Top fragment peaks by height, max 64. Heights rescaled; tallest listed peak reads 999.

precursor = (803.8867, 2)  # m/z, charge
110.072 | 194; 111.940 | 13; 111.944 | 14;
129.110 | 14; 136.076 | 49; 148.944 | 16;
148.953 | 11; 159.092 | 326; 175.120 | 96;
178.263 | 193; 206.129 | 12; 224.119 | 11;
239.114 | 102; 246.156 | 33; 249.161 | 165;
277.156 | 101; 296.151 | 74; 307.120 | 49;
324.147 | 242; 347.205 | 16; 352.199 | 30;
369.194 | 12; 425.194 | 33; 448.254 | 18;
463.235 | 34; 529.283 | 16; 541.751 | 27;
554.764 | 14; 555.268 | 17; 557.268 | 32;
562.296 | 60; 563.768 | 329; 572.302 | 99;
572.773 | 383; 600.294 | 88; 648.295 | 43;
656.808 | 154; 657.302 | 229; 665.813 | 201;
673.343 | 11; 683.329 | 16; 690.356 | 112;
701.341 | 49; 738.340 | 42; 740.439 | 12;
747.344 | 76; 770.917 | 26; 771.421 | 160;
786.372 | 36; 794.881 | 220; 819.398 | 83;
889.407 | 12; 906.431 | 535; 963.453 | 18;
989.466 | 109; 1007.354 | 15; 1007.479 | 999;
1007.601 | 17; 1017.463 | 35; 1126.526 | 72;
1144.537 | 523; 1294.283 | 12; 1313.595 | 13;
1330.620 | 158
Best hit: LYWHTSEQNTTAR - almost certain
Precursor mass error: +3.3 ppm; Share of listed intensity explained: 88%; Backbone bonds with an ion: 12 of 12; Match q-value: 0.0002; Protein's organism: Rhizobium etli; Observed mass: 1605.759 Da; Residues whose order the peaks leave open: none
Peak annotations:
ion	m/z
imm. H	110.072
imm. Y	136.076
imm. W	159.092
y1	175.120
internal-HT	239.114
y2	246.156
a2	249.161
b2	277.156
internal-WH-CO	296.151
internal-WH	324.147
y3	347.205
internal-WHT	425.194
y4	448.254
b3	463.235
y5	562.296
y10-H2O 2+	563.768
a4	572.302
y10 2+	572.773
b4	600.294
y11-H2O 2+	656.808
y11-NH3 2+	657.302
y11 2+	665.813
a5	673.343
b5-H2O	683.329
y6	690.356
b5	701.341
y12-H2O 2+	738.340
y12 2+	747.344
prec-H2O 2+	794.881
y7	819.398
y8-NH3	889.407
y8	906.431
y9-H2O	989.466
y9	1007.479
y10-H2O	1126.526
y10	1144.537
y11-NH3	1313.595
y11	1330.620

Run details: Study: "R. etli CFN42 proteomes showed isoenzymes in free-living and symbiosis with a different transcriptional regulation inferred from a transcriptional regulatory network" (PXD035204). Biological source: Rhizobium etli CFN 42. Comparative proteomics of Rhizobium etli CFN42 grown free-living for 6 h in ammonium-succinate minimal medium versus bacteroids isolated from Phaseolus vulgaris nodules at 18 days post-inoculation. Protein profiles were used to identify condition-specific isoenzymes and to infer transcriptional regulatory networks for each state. Experimental condition: strain: CFN42; material: bacteroids from root nodules; setting: symbiosis with Phaseolus vulgaris; time: 18 days post-inoculation. Protease for the digest: trypsin. These are HCD spectra acquired on LTQ.